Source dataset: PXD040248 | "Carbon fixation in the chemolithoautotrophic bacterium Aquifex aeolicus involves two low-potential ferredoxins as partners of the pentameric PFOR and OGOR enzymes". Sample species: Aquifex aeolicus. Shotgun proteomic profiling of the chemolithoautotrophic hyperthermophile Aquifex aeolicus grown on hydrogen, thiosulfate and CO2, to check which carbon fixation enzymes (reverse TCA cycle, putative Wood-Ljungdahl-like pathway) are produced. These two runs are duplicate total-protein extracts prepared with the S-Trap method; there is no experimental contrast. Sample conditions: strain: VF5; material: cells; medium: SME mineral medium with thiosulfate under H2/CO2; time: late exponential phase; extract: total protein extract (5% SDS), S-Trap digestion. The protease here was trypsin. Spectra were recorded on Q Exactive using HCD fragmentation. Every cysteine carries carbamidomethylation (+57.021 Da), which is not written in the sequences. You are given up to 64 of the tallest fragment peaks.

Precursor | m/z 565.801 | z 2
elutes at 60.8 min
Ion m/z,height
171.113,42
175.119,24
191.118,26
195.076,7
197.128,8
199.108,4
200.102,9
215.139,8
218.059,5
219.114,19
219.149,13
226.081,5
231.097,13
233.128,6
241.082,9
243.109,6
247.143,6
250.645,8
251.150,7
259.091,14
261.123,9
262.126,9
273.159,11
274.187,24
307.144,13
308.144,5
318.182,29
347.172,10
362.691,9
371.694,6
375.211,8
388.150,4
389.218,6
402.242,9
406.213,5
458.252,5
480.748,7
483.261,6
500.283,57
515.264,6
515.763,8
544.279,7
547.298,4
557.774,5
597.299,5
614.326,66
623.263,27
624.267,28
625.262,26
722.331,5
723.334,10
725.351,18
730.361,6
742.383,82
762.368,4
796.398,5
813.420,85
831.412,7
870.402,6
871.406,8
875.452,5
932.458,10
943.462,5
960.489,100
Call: AVFAQNPEVR
Match probability: 99%
Elemental formula: C50H79N15O15; Share of listed intensity explained: 65%; Bond coverage: 7 of 9; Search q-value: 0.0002; From protein: 5-methyltetrahydropteroyltriglutamate--homocysteine methyltransferase (metE, O67606); Residues: 387-396; Precursor neutral mass: 1129.587 Da; Cleavage: one end was not made by the enzyme
Annotated peaks: 175.119: y1 | 274.187: y2 | 500.283: y4 | 614.326: y5 | 742.383: y6 | 371.694: y6²⁺ | 813.420: y7 | 960.489: y8 | 480.748: y8²⁺ | 171.113: b2 | 318.182: b3 | 389.218: b4 | 597.299: y5-NH3 | 725.351: y6-NH3 | 362.691: y6-H2O²⁺ | 796.398: y7-NH3 | 943.462: y8-NH3 | 191.118: internal FA-CO | 200.102: internal AQ | 219.114: internal FA | 219.149: internal VF-CO | 243.109: internal QN | 247.143: internal VF | 347.172: internal FAQ